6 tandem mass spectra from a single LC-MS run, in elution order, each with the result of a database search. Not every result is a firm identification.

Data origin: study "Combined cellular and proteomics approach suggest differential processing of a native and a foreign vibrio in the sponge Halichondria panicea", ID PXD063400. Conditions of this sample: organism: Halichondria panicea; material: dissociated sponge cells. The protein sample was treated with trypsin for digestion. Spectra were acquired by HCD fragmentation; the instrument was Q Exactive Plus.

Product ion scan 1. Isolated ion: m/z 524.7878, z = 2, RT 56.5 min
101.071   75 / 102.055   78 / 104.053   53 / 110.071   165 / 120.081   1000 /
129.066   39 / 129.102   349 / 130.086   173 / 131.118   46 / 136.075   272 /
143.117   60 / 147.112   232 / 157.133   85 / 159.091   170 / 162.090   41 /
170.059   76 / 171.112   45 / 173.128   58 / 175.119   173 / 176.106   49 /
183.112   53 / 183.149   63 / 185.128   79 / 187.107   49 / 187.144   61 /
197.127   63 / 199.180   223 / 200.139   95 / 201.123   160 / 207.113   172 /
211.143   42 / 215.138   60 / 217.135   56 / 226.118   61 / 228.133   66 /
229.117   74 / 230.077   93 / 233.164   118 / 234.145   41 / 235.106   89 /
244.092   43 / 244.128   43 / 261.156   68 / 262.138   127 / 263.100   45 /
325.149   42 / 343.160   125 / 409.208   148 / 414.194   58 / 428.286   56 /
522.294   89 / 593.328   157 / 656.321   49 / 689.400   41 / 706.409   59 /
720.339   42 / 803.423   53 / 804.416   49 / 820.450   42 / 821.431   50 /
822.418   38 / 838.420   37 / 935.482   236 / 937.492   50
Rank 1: LN(+0.98)NLALFDK
Certainty: uncertain
Other candidates: LNN(+0.98)LALFDK [uncertain]
Peaks accounted for for the first candidate: immonium F 120.081; y1-H2O 129.102; y8 935.482; y1 147.112; y1-NH3 130.086; a2 201.123; y5 593.328; y3 409.208; y2 262.138; b3 343.160; internal NL-CO 200.139; internal N(+0.98)N 230.077; y4 522.294; internal FD-CO 235.106; internal LA-CO 157.133; internal LA 185.128; b2 229.117; internal NL 228.133; y6 706.409; internal N(+0.98)NLA 414.194; y7-NH3 803.423; internal FD 263.100; y2-H2O 244.128; y7 820.450; b3-H2O 325.149

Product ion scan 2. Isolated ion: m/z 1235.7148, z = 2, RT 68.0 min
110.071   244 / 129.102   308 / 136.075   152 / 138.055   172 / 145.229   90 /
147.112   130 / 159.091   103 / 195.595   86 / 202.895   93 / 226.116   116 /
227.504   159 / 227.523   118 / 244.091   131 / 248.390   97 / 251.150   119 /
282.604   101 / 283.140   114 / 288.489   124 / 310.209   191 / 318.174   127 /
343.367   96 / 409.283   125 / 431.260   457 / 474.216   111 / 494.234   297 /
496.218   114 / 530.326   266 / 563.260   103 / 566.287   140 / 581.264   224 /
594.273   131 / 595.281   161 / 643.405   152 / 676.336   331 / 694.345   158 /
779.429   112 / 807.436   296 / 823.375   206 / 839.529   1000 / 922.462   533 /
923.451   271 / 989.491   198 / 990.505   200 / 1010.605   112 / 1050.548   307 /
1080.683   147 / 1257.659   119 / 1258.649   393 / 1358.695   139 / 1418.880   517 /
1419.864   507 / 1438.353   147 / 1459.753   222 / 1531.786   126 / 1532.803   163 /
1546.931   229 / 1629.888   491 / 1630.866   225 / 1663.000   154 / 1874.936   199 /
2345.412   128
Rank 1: NELHSLLDKPQLAGIPVLVLGNK as its M+2 isotope
Certainty: probable
Other candidates: none in contention
Peaks accounted for: y8 839.529; b8 922.462; y14 1418.880; b15 1629.888; y4 431.260; b11-NH3 1258.649; b6-H2O 676.336; y1-H2O 129.102; b9 1050.548; b4 494.234; b7 807.436; y5 530.326; immonium H 110.071; b5 581.264; internal IPV 310.209; b6 694.345; y6 643.405; y11 1080.683; b2 244.091; y1 147.112; y3 318.174; b11-H2O 1257.659; internal LH 251.150; internal PQ 226.116; b5-H2O 563.260

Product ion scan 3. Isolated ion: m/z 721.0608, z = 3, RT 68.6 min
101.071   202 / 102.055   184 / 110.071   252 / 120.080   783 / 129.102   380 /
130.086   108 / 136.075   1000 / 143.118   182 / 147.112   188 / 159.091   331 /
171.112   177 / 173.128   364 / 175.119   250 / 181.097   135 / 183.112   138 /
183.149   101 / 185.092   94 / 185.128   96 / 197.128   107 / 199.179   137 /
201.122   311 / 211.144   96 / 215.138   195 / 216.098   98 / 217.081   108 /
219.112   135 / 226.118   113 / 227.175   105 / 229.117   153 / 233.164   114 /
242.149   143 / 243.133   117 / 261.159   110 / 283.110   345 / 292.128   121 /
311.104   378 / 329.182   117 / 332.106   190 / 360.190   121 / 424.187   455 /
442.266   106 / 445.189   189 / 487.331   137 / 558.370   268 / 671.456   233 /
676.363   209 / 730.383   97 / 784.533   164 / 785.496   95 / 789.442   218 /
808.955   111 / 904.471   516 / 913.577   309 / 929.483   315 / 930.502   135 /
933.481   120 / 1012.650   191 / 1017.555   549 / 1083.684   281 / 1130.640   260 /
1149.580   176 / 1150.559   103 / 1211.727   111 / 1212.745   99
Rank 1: LSEDVYNQQAVEILAALRK as its M+1 isotope
Certainty: secure
Other candidates: none in contention
Peaks accounted for: immonium Y 136.075; y1-H2O 129.102; a2 173.128; b2 201.122; y8 913.577; y10 1083.684; y5 558.370; y6 671.456; immonium Q 101.071; y9 1012.650; internal SED 332.106; b4 445.189; y1 147.112; immonium E 102.055; y7 784.533; b2-H2O 183.112; y4 487.331; y14^2 808.955; y11 1211.727; y1-NH3 130.086

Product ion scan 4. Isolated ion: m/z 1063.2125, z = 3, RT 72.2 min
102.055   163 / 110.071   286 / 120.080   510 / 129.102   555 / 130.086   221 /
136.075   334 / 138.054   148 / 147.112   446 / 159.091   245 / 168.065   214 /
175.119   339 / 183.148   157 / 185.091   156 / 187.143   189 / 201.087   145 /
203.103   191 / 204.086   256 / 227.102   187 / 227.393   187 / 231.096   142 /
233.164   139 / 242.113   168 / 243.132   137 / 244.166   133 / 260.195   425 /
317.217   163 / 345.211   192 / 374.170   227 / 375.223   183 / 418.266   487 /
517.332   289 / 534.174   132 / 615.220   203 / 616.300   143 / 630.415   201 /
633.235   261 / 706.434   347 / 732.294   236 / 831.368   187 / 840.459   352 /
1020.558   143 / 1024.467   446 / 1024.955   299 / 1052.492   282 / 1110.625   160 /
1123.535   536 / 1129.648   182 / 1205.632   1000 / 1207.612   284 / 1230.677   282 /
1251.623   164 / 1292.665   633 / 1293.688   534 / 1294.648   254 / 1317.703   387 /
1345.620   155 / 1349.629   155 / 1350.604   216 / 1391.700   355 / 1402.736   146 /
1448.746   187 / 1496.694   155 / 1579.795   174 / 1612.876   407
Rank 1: SKNFAAIHAEAPEFVEMSVEQEILVTGIK
Certainty: favoured
Other candidates: none in contention
Peaks accounted for: y1-H2O 129.102; immonium F 120.080; y4 418.266; y1 147.112; y2 260.195; y5 517.332; immonium H 110.071; internal PEF 374.170; y1-NH3 130.086; y6 630.415; y10 1129.648; y3 317.217; immonium E 102.055; b13-NH3 1349.629

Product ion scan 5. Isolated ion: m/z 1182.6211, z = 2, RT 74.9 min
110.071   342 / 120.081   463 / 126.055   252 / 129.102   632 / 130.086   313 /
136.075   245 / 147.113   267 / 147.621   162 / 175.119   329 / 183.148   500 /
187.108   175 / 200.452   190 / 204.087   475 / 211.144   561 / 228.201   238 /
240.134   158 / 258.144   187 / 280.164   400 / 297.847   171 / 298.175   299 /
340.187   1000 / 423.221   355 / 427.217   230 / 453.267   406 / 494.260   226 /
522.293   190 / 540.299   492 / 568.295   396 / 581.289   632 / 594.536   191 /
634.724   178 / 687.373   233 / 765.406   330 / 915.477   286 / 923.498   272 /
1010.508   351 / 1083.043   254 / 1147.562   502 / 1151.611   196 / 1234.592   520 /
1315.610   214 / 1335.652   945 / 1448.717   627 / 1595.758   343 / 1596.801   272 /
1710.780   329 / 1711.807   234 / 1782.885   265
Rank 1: LSPIEIDFLTSHSSAAISAFEK as its M+1 isotope
Certainty: secure
Other candidates: none in contention
Peaks accounted for: internal PIE 340.187; y13 1335.652; y5 581.289; y1-H2O 129.102; y14 1448.717; internal PI 211.144; y12 1234.592; y11 1147.562; internal PI-CO 183.148; b5 540.299; immonium F 120.081; internal PIEI 453.267; b3-H2O 280.164; internal PIEID 568.295; y3 423.221; y10 1010.508; immonium H 110.071; y7 765.406; y1-NH3 130.086; b3 298.175; b8 915.477; y9 923.498; y1 147.113; b17 1782.885; internal SPIE 427.217; y4 494.260; b5-H2O 522.293; y2-H2O 258.144

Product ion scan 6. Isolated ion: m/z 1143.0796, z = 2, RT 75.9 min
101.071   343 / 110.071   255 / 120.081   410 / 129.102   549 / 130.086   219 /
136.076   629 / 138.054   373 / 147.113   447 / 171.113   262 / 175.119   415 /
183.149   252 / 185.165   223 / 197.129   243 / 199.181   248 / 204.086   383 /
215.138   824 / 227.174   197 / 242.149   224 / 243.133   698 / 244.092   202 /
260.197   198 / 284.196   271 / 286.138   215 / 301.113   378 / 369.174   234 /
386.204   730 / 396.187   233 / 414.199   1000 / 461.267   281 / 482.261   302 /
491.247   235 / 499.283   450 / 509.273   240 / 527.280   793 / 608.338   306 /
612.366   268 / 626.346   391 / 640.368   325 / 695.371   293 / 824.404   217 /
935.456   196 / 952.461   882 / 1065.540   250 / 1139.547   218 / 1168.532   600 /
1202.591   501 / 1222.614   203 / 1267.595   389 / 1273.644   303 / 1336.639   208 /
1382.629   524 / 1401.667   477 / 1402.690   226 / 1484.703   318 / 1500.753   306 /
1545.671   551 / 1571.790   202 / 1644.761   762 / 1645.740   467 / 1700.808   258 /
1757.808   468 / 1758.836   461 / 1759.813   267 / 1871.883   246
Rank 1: GAN(+0.98)GIIIVYDVTDQESFTNVK as its M+1 isotope
Certainty: probable
Other candidates: none in contention
Peaks accounted for: b5 414.199; y8 952.461; b6 527.280; y14 1644.761; a5 386.204; immonium Y 136.076; y10 1168.532; y13 1545.671; y1-H2O 129.102; y12 1382.629; a6 499.283; y1 147.113; immonium F 120.081; y11 1267.595; b4 301.113; a2 101.071; b7 640.368; y5 608.338; y6 695.371; y4 461.267; internal GII 284.196; a7 612.366; internal GI 171.113; internal II-CO 199.181; b6-H2O 509.273; internal IVYD 491.247; b5-H2O 396.187; y1-NH3 130.086; y7 824.404; internal N(+0.98)GI 286.138; b3 244.092; internal II 227.174; y8-NH3 935.456